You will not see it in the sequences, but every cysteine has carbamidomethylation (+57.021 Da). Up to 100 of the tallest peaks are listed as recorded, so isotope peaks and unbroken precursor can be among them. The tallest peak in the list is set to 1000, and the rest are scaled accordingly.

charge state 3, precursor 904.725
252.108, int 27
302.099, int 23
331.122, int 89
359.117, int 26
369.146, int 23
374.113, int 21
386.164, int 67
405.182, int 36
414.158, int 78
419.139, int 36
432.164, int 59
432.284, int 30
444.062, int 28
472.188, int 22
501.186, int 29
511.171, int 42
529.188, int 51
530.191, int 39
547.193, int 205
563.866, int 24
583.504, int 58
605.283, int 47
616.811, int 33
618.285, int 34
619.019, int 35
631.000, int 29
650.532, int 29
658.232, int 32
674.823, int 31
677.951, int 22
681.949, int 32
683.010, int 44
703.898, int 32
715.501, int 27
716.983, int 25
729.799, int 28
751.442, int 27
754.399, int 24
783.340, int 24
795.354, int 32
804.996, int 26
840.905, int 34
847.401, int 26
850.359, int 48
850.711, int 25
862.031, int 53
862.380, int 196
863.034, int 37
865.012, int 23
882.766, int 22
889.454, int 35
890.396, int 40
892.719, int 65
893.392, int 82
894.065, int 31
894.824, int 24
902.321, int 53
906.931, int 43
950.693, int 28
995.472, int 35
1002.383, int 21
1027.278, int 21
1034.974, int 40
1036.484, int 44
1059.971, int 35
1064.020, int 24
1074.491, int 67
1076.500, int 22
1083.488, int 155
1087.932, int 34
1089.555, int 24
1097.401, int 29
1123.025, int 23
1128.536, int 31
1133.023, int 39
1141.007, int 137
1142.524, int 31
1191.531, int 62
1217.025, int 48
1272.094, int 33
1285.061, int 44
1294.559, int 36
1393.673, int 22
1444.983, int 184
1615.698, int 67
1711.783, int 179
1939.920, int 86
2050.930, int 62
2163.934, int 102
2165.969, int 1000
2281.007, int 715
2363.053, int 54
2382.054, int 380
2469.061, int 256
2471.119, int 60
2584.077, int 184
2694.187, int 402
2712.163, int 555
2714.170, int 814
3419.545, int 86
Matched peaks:
mz,ion
252.108,internal-HN
331.122,b4
414.158,b5-H2O
419.139,internal-DSTD
432.164,b5
529.188,b6-H2O
547.193,b6
605.283,y6-NH3
618.285,y11^2+
674.823,y12^2+
847.401,y15-H2O^2+
902.321,b9
1034.974,y18^2+
1074.491,y19-H2O^2+
1083.488,y19^2+
1141.007,y20^2+
1191.531,y21^2+
1711.783,y15
1939.920,y17
2050.930,y18-H2O
2165.969,y19
2281.007,y20
2382.054,y21
2469.061,y22
2584.077,y23
2712.163,parent
Sequences that fit:
  GADSTDPEEVAEYIHNNTFDTTTGK [90%]
PTMs: none | Monoisotopic mass: 2711.1835 Da | Matched intensity: 53% | Backbone bonds with an ion: 11 of 24 | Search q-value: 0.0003

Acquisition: enzyme=trypsin. The experiment used timsTOF Pro as its mass spectrometer.